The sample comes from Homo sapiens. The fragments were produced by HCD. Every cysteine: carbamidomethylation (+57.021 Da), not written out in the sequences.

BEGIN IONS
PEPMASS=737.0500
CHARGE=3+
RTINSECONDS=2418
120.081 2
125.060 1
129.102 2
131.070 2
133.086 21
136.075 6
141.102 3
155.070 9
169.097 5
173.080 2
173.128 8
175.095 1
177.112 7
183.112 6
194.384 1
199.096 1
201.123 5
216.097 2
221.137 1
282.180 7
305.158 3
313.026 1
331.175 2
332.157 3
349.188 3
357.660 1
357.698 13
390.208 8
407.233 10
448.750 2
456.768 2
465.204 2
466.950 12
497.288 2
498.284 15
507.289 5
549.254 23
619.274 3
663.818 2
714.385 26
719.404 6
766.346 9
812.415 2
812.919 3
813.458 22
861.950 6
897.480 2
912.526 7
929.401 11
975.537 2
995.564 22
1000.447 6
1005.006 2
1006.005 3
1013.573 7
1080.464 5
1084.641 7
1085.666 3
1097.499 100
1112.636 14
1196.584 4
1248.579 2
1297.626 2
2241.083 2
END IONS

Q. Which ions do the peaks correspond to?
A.
1097.499  y9
714.385  b7
549.254  y9²⁺
995.564  b10-H2O
813.458  b8
498.284  b10-H2O²⁺
1112.636  b11
357.698  b7²⁺
929.401  y7
407.233  b8²⁺
766.346  y6
173.128  internal-TV-CO
390.208  y3
1013.573  b10
912.526  b9
1084.641  a11
136.075  imm(Y)
183.112  internal-TV-H2O
1000.447  y8
507.289  b10²⁺
1080.464  y9-NH3
201.123  internal-TV
169.097  internal-PA
1196.584  y10
349.188  b7-NH3²⁺
619.274  y5
141.102  internal-PA-CO
1297.626  y11
120.081  imm(F)
216.097  internal-TN
456.768  b9²⁺
465.204  y7²⁺

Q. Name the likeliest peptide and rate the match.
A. [Acetyl]-GKTVTNAVVTVPAYFNDSQR
How sure: very high, 99%

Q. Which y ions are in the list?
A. y3, y5, y6, y7, y8, y9, y10 and y11.

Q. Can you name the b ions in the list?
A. b7, b8, b9, b10 and b11.